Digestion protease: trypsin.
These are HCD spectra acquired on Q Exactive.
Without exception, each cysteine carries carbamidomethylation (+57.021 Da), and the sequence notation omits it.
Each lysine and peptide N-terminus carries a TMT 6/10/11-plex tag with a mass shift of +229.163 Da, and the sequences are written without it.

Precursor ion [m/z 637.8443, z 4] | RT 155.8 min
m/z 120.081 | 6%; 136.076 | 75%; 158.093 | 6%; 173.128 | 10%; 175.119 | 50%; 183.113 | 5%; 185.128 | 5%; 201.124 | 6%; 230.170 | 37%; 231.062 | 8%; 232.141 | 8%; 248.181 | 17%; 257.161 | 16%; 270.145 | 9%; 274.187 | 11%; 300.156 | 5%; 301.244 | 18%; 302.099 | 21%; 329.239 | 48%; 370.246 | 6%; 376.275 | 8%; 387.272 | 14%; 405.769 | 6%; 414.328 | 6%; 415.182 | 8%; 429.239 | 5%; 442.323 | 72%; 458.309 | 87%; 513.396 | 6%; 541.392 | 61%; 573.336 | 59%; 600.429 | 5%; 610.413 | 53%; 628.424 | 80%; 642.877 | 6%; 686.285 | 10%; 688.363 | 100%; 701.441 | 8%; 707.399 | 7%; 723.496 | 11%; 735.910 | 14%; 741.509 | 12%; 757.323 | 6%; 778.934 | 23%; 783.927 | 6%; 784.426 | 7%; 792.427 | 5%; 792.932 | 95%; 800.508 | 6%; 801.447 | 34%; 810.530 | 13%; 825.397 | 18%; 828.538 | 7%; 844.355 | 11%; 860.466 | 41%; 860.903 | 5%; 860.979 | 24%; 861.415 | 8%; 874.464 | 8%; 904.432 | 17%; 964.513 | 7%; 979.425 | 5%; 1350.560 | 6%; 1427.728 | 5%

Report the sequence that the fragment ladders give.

The precursor's neutral mass is 2547.348 Da, given m/z 637.8443 and charge 4+.

y ladder as read from the C-terminus, with water plus a proton (19.018) as the base:
y1 175.119: +156.101 = R
y2 274.187: +99.068 = V
y3 387.272: +113.085 = L/I
y4 458.309: +71.037 = A
y5 573.336: +115.027 = D
y6 688.363: +115.027 = D
y7 801.447: +113.084 = L/I
y8 964.513: +163.066 = Y
Final y -> MH+: 1583.84 = a gap, left open

Stepping through the b ions from the N-terminus, beginning from a proton (1.007):
b1 329.239: +328.232 = V with the terminal +229.16
b2 442.323: +113.084 = L/I
b3 541.392: +99.069 = V
b4 628.424: +87.032 = S
b5 741.509: +113.085 = L/I
b6 828.538: +87.029 = S

Given the precursor mass, the b ion at 828.538 and the y ion at 964.513 break bonds that are 756.31 apart: a gap, left open

Reading, N- to C-terminus: VLVSLS[gap 756.31]YLDDALVR (unresolved stretches are given as masses). Read L as L or I.

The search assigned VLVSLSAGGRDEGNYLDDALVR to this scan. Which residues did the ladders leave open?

756.31: AGGRDEGN, 756.315 by calculation
Calculated mass 2547.350 Da; observed 2547.348 Da.

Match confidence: 99%
Fragment ions:
  175.119 y1
  274.187 y2
  387.272 y3
  458.309 y4
  573.336 y5
  688.363 y6
  801.447 y7
  964.513 y8
  825.397 y15(2+)
  904.432 y17(2+)
  329.239 b1
  442.323 b2
  541.392 b3
  628.424 b4
  741.509 b5
  828.538 b6
  642.877 b11(2+)
  707.399 b12(2+)
  735.910 b13(2+)
  792.932 b14(2+)
  874.464 b15(2+)
  158.093 y1-17
  257.161 y2-17
  370.246 y3-17
  784.426 y7-17
  610.413 b4-18
  723.496 b5-18
  810.530 b6-18
  783.927 b14-18(2+)
  301.244 a1
  414.328 a2
  513.396 a3
  600.429 a4
  173.128 int SL-28
  183.113 int SL-18
  185.128 int AL
  201.124 int SL
  231.062 int DD
  300.156 int DAL
  302.099 int DEG
  415.182 int LDDA
  136.076 immonium Y
  230.170 tag ion